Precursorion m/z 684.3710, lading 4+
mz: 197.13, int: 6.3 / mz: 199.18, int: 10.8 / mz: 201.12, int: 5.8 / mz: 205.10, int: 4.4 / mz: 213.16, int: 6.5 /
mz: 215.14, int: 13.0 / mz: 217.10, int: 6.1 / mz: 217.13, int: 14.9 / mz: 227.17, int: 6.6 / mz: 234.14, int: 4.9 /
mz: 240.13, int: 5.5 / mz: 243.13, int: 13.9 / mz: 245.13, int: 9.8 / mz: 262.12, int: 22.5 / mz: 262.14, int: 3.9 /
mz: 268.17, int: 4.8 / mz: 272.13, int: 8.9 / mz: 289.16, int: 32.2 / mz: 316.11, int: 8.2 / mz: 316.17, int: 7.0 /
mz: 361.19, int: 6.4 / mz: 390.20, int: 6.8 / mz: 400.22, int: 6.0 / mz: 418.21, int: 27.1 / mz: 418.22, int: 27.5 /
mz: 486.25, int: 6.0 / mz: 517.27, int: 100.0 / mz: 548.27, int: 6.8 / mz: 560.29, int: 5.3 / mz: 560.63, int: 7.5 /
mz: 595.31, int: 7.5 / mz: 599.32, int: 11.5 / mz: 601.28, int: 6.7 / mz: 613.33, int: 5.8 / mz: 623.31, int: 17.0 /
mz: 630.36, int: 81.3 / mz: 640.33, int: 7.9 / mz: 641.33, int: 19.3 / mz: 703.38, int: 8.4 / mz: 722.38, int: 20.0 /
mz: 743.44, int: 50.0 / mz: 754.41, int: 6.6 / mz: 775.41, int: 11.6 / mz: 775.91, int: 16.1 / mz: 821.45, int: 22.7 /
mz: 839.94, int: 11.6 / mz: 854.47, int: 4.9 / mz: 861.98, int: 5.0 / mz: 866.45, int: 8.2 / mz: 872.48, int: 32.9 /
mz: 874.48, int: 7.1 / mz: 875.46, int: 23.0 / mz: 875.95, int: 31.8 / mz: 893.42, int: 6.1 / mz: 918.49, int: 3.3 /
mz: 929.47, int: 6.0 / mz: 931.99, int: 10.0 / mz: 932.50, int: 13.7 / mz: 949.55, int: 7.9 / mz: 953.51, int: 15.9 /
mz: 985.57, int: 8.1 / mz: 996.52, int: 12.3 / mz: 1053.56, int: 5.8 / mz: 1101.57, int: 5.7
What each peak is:
517.27,y4
630.36,y5
743.44,y6
872.48,y7
289.16,y2
875.95,b16^2+ 13C
875.46,b16^2+
821.45,b7
722.38,b6
623.31,b5
775.91,b14^2+ 13C
243.13,internal LE
932.50,b17^2+ 13C
215.14,internal LE-28
996.52,b18^2+
839.94,b15^2+
775.41,b14^2+
199.18,internal IL-28
931.99,b17^2+
272.13,y2-17
316.11,internal DEA
866.45,b16-18^2+
985.57,y8
949.55,b8
560.63,b15^3+ 13C
601.28,internal PTTSVD
227.17,internal IL
213.16,internal LV
486.25,b4
613.33,y5-17
240.13,b2-18
560.29,b15^3+
854.47,y7-18
Match: KEDLHVVKPTTSVDEALEILVENR (prob. 99%)
Modifications: none | Chemical formula: C119H200N32O41 | Error: +0.0 ppm | Explained intensity: 68% | Bonds covered: 13 of 23 | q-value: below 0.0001 | Residues whose order the peaks leave open: K1-L4, P9-D14, V21-E22, N23-R24

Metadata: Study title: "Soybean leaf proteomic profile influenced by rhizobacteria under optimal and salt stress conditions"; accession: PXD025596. Sampled organism(s): Glycine max. Protein digestion was performed with trypsin. Acquired on Q Exactive HF.